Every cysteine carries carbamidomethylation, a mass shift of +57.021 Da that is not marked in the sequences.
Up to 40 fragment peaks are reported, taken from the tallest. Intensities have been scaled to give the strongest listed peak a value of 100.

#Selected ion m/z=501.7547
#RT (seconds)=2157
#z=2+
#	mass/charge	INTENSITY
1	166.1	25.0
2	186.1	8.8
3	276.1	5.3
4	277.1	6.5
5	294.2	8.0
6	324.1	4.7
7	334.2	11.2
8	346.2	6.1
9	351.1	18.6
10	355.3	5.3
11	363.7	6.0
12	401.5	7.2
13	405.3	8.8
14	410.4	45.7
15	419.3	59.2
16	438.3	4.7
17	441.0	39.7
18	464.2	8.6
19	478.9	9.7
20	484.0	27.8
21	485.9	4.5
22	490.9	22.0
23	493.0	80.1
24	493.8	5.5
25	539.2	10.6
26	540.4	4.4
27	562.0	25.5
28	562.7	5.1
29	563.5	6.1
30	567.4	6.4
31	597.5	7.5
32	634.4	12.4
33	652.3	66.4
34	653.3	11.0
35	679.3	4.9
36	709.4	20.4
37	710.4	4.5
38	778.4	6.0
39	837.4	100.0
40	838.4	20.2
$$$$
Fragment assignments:
ion	m/z
y1	166.1
y2	294.2
y3	351.1
y4	464.2
y7	679.3
y8	778.4
b3	324.1
b5	438.3
b6	539.2
b7	652.3
b8	709.4
b9	837.4
b9(2+)	419.3
y2-18	276.1
y2-17	277.1
y3-17	334.2
b7-18	634.4
p-18(2+)	493.0
b6 M+1	540.4
b7 M+1	653.3
b8 M+1	710.4
b9 M+1	838.4
Proposed sequence: SHVGGTLGQF
Conf.: 99%
Modified residues: none
Error: +1.8 ppm
Matched intensity: 67%
Bonds covered: 7 of 9
From protein: Inter-alpha-trypsin inhibitor heavy chain H4 (ITIH4, Q14624)
Residues: 869-878
Order not fixed by the main ion series: S1-H2

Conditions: In terms of species, the sample is from Homo sapiens. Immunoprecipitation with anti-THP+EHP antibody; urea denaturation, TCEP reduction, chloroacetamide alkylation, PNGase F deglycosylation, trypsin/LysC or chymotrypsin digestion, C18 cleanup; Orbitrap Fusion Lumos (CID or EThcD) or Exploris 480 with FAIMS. The sample: method: Orbitrap Fusion Lumos, chymotrypsin digest, CID. Peptides were generated by digestion with chymotrypsin. Peptides were fragmented with CID. Low-resolution MS/MS; allow 0.5 m/z on fragment masses.